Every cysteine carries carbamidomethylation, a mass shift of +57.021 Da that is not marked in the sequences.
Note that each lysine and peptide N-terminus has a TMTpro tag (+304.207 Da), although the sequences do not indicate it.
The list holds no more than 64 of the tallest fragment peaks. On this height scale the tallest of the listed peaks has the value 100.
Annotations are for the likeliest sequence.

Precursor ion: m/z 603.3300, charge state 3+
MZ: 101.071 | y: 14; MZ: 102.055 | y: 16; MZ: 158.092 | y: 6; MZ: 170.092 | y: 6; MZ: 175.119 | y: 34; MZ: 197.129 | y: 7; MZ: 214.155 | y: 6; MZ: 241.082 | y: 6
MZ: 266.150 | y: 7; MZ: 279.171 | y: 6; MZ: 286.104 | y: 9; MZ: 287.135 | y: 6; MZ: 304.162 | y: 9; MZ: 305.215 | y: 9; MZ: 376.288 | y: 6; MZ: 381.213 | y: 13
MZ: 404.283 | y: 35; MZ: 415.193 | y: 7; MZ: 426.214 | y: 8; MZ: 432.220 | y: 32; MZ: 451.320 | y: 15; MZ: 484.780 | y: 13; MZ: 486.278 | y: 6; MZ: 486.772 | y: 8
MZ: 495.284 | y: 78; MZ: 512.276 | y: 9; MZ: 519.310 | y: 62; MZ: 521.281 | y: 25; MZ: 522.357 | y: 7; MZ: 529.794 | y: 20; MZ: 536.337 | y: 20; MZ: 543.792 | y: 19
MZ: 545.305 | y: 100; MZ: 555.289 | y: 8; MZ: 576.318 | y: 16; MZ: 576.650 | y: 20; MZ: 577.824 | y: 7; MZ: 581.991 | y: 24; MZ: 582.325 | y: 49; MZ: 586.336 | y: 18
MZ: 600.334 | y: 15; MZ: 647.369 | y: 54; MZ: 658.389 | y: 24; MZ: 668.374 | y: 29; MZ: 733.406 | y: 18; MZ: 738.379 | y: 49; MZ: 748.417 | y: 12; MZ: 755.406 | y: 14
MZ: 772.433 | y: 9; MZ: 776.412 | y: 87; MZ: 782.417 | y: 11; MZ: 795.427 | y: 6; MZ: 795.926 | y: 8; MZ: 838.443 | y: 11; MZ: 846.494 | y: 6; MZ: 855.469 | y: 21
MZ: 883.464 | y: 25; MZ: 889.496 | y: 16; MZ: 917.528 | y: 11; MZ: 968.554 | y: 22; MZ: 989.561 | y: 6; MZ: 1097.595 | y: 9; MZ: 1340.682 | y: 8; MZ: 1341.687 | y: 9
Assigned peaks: 101.071 imm Q, 102.055 imm E, 158.092 y1-NH3, 175.119 y1, 287.135 y2-NH3, 304.162 y2, 305.215 whole tag, 376.288 a1, 404.283 b1, 415.193 y3-NH3, 432.220 y3, 519.310 b2, 545.305 y4, 581.991 precursor-CH4SO(3+), 582.325 precursor-CH4SO(3+)+i, 647.369 b3, 658.389 y5, 748.417 a4, 755.406 y6-NH3, 772.433 y6, 776.412 b4, 855.469 y7-CH4SO, 889.496 b5, 968.554 y8-CH4SO, 1097.595 y9-CH4SO, 1340.682 y11-CH4SO, 1341.687 y11-CH4SO+i
First choice: VDQEIM[Oxidation]NIIQER
ID confidence: 90%
Modified residues: oxidation on M6
Intensity explained: 56%
Cleavages seen: 11 of 11
Source protein: NADH dehydrogenase [ubiquinone] 1 beta subcomplex subunit 10 (Ndufb10, Q9DCS9)
Residues whose order the peaks leave open: none

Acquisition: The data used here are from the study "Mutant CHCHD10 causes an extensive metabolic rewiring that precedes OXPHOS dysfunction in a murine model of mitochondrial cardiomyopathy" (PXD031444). Taxon: Mus musculus. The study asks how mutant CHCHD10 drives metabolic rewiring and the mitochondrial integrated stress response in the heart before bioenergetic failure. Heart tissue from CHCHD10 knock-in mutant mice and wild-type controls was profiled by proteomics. Conditions of this sample: material: heart. The digest was prepared with trypsin. The mass spectrometer used was Orbitrap Fusion Lumos, with HCD as the fragmentation method.